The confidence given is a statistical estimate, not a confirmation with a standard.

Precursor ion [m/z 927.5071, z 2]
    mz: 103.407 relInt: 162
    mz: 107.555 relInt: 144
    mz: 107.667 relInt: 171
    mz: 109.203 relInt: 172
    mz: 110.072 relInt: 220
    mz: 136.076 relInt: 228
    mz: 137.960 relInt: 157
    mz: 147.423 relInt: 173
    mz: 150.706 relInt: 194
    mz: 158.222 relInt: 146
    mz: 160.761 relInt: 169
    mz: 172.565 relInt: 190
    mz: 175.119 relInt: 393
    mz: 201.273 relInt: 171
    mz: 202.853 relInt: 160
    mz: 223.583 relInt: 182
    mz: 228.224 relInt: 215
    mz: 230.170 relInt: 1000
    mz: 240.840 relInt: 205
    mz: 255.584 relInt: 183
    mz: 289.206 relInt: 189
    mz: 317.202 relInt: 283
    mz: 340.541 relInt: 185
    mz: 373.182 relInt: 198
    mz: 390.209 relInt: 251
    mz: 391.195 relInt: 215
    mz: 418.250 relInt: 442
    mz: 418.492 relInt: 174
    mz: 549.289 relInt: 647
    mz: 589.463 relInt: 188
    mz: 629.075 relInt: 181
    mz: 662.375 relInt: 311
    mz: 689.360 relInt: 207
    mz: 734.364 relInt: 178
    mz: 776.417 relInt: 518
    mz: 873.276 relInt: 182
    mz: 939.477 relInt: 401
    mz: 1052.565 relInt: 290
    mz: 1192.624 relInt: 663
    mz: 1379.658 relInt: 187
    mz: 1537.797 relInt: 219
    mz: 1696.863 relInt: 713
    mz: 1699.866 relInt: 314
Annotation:
  175.119 y1
  390.209 y3
  689.360 y6
  1192.624 y10
  1537.797 y13
  317.202 b1
  418.250 b2
  549.289 b3
  662.375 b4
  776.417 b5
  939.477 b6
  1052.565 b7
  373.182 y3-NH3
  289.206 a1
  391.195 INY internal
  136.076 immonium Y
  230.170 whole tag
What it could be:
* [TMT6plex]-STMINYLLGLENTR (0.99)
Chemical formula: C78[13C]4H137N20[15N]O25S; Calculated mass: 1852.9920 Da; Precursor error: +4.1 ppm; Intensity explained: 55%; Bonds covered: 10 of 13; From protein: Sarcalumenin (SRL, P13666); Residues: 106-119; Neutral mass: 1853.000 Da

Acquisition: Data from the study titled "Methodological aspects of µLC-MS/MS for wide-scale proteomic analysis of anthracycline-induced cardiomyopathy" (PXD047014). Organism: Oryctolagus cuniculus. Sample conditions: strain: New Zealand White; material: left ventricular myocardium; tmt channels: daunorubicin-treated and saline control, 3 animals each. Digestion: trypsin. These are HCD spectra acquired on Q Exactive.